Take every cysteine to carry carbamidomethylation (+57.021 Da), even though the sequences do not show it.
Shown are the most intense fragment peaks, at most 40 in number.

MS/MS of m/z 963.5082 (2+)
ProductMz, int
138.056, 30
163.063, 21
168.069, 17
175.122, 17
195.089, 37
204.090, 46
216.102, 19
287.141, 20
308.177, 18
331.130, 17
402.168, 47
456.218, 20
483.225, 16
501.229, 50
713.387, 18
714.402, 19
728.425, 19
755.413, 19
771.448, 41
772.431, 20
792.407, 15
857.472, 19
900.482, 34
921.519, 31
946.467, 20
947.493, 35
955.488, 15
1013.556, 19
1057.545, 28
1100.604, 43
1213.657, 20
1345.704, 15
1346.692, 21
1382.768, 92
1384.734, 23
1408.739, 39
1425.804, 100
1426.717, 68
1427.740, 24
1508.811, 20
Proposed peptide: VDTNAPDLSLEGPEGKLK[+43.0058] (confidence 0.25) or VDTNAPDLSLEGPEGK[+43.0058]LK (confidence 0.15) or anything else (confidence 0.60)
Localization is not certain.
Assignments for the leading candidate:
b5-H2O	483.23
b5	501.23
y13²⁺	713.39
y6	714.40
y7	771.45
y8	900.48
y9	1013.56
y10	1100.60
y11	1213.66
y13-NH3	1408.74

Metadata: organism=Homo sapiens. Conditions of this sample: strain: HK-2; material: cells. Digest: trypsin. Spectra were recorded on Q Exactive using HCD fragmentation.